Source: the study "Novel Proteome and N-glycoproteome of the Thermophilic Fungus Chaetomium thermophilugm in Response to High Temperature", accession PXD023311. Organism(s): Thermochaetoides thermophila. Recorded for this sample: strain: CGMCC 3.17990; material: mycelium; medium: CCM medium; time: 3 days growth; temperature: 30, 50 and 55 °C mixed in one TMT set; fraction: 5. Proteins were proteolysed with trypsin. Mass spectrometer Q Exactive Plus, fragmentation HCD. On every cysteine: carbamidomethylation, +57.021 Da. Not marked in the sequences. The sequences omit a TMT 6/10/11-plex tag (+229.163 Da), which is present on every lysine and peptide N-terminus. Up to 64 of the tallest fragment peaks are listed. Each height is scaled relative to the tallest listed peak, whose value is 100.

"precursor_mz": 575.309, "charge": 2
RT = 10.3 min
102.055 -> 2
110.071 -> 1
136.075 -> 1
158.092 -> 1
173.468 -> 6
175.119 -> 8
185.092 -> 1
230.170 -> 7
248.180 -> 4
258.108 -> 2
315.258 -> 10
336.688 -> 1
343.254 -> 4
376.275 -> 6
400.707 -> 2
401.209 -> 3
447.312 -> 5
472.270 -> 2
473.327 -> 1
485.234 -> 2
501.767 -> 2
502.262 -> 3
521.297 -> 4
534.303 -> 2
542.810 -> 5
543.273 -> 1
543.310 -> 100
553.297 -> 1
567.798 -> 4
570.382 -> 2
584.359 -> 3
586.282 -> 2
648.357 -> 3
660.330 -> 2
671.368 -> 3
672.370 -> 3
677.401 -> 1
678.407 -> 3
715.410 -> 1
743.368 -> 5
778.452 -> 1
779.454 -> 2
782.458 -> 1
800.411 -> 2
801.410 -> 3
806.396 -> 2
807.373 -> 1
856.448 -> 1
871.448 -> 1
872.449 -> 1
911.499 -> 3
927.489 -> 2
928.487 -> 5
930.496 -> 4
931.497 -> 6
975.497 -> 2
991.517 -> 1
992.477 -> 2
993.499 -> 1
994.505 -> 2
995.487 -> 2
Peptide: IM(ox)GTPTER
Posterior probability: 98%
Other possibilities: none
Theoretical neutral mass: 1148.6062 Da | Intensity explained: 22% | Bond coverage: 4 of 7 | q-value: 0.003 | Protein's organism: Chaetomium thermophilum | Stretches of unproven order: G3-T4, P5-E7
Fragment ions:
102.06  E immonium
158.09  y1-NH3
175.12  y1
230.17  whole tag
315.26  a1
343.25  b1
485.23  y4-NH3
502.26  y4
584.36  b4-CH4SO
586.28  y5-NH3
648.36  b4
660.33  y6
743.37  y7-CH4SO
782.46  b6-CH4SO
807.37  y7
911.50  b7-CH4SO
975.50  b7
Probable second peptide in the scan: ANGAQEAATTEAK (3+), giving y1 376.28, y2 447.31, b3 472.27, b4 543.31, b5 671.37, y4 677.40, y5 778.45, b6 800.41, b7 871.45